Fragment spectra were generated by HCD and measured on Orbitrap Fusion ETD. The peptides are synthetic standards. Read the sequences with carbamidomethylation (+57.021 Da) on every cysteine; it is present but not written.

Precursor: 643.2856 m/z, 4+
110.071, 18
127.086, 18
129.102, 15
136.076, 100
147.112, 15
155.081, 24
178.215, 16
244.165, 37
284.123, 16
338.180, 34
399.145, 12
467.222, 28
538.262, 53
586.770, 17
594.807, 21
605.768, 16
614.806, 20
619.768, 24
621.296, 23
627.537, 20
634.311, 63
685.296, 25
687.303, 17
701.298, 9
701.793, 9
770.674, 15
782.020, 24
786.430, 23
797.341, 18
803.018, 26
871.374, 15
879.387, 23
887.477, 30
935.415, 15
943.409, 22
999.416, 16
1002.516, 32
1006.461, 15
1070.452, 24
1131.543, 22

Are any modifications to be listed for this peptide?
Yep: oxidation on M8 and oxidation on M18.

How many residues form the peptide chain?
The peptide has 22 residues.

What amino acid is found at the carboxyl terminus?
Arginine, R.

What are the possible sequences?
* YPAVHVYM[Oxidation]DGDHVAGEQM[Oxidation]AEYR	0.99

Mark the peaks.
136.076 (Y immonium) | 538.262 (y4) | 338.180 (y2) | 467.222 (y3) | 803.018 (y21+++) | 685.296 (y5) | 1070.452 (y9) | 621.296 (y5-CH4SO) | 879.387 (b16++) | 943.409 (b17++) | 110.071 (H immonium) | 797.341 (y14++) | 999.416 (y8) | 770.674 (y20+++) | 935.415 (y8-CH4SO) | 1006.461 (y9-CH4SO) | 701.793 (b12++ isotope) | 701.298 (b12++)

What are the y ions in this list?
y2, y3, y4, y5, y8, y9, y14, y20 and y21.

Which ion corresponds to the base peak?
The peak at m/z 136.076 is Y immonium: the immonium ion of tyrosine.

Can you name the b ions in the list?
b12, b16 and b17.